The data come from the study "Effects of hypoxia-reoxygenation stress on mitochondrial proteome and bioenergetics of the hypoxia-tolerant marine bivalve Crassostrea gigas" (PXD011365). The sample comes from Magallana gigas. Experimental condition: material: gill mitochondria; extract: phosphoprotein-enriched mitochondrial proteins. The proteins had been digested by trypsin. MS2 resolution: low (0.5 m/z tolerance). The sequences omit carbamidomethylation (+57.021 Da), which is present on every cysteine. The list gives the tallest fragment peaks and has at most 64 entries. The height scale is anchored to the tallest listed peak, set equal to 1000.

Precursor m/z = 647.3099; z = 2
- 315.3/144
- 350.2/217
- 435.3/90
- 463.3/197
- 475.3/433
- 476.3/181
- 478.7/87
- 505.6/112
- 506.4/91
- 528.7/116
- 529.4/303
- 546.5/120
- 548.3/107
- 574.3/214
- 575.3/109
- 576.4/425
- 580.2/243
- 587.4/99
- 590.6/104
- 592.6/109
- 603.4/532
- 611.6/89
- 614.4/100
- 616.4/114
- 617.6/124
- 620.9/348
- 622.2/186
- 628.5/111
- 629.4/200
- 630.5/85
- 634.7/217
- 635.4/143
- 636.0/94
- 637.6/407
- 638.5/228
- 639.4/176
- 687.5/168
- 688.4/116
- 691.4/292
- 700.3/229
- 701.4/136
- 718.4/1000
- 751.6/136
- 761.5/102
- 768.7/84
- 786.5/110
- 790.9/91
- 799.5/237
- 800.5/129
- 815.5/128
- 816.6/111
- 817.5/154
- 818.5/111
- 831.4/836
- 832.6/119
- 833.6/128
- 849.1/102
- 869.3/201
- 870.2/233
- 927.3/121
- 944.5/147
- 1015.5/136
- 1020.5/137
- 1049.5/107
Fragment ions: 603.4 [y5], 718.4 [y6], 831.4 [y7], 944.5 [y8], 1015.5 [y9], 350.2 [b3], 463.3 [b4], 576.4 [b5], 691.4 [b6], 435.3 [a4]
Best candidate: YDALLDPMEAR
Est. probability: 0.99
Error: -1.4 ppm
Bonds covered: 5 of 10
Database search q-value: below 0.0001
Neutral mass: 1292.605 Da
Stretches of unproven order: Y1-D2, P7-R11